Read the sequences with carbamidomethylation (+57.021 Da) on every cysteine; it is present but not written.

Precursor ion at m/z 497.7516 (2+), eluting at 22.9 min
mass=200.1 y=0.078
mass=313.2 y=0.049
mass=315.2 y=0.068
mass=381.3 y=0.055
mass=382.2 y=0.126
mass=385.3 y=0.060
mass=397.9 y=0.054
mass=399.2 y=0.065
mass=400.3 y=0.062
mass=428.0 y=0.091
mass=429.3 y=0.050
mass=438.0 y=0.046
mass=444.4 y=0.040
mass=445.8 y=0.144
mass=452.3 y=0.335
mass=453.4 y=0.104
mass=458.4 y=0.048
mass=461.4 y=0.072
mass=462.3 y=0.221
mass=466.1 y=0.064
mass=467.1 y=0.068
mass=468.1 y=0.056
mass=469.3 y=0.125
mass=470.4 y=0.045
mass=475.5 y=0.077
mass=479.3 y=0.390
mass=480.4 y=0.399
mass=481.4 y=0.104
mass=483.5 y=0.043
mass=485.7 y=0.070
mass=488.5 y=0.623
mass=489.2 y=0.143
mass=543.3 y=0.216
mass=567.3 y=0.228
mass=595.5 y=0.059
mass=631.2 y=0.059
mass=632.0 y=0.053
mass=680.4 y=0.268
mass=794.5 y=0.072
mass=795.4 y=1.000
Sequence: AKDIDNYR, probability 99%
Formula: C42H67N13O15
Cleavages seen: 5 of 7
Source protein: Poly(ribitol-phosphate) beta-N-acetylglucosaminyltransferase TarS (tarS, A0A0H3JPC6)
Measured neutral mass: 993.489 Da
Order not shown by the fragments: N6-R8
Peak annotations: y3 at 452.3 | y4 at 567.3 | y5 at 680.4 | y6 at 795.4 | y7++ at 462.3 | b2 at 200.1 | b3 at 315.2 | b5 at 543.3 | precursor-H2O++ at 488.5 | y3 iso1 at 453.4

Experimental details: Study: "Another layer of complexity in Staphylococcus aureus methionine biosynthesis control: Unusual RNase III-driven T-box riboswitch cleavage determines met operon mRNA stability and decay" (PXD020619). This sample is of Staphylococcus aureus subsp. aureus str. Newman origin. Proteins were cut into peptides with trypsin. Tandem mass spectra were obtained by CID. The fragment scans are low resolution (about ±0.5 m/z).